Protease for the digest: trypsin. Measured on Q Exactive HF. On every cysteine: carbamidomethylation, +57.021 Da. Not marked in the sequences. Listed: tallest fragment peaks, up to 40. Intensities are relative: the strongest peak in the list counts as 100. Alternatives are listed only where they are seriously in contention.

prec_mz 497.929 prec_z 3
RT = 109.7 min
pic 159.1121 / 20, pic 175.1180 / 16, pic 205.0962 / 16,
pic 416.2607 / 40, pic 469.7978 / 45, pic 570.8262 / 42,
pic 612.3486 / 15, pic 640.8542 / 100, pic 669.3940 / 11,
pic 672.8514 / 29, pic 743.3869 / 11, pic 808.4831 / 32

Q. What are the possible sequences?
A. {"FGM[Oxidation]SDRLGPVALGR": "99%"}

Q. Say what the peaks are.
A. 640.8542 [y13-CH4SO++], 469.7978 [y9++], 570.8262 [y11++], 416.2607 [y4], 672.8514 [y13++], 205.0962 [b2], 175.1180 [y1], 669.3940 [y7]

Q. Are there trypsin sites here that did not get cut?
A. It contains 1, located after R6.